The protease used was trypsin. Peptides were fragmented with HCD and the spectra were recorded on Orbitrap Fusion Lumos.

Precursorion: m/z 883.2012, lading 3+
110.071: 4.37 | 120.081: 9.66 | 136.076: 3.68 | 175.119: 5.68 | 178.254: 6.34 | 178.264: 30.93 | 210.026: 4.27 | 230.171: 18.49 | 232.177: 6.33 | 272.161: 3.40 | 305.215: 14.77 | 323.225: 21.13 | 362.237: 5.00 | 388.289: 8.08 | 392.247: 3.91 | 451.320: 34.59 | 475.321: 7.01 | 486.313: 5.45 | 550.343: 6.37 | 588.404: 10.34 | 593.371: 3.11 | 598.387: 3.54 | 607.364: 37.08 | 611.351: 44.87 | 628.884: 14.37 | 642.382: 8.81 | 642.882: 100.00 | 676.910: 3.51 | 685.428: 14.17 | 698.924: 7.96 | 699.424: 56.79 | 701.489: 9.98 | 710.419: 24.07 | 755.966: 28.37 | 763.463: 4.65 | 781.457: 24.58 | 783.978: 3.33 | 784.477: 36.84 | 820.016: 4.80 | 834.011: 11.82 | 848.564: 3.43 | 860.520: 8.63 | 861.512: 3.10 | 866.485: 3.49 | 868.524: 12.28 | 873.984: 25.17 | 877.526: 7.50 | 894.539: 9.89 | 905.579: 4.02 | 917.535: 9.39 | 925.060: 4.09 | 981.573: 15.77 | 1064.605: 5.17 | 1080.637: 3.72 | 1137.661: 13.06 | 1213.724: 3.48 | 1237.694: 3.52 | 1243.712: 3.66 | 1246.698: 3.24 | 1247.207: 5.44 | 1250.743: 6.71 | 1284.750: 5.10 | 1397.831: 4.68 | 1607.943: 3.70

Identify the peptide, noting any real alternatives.
[+304.2071]-SK[+304.2071]FGANAILGVSLAVC[+57.0215]K[+304.2071] [0.99]

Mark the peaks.
y1 = 451.320, y2 = 611.351, y3 = 710.419, y4 = 781.457, y5 = 894.539, y6 = 981.573, y7 = 1080.637, y8 = 1137.661, y9 = 1250.743, b1 = 392.247, b3++ = 486.313, b5++ = 550.343, b6 = 1213.724, b6++ = 607.364, b7 = 1284.750, b7++ = 642.882, b8 = 1397.831, b8++ = 699.424, b9++ = 755.966, b10++ = 784.477, b11++ = 834.011, b12++ = 877.526, b12-H2O++ = 868.524, b13-H2O++ = 925.060, internal SLA = 272.161, imm. F = 120.081, tag ion = 305.215

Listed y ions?
y1, y2, y3, y4, y5, y6, y7, y8 and y9.

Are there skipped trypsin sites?
After K2; 1 in total.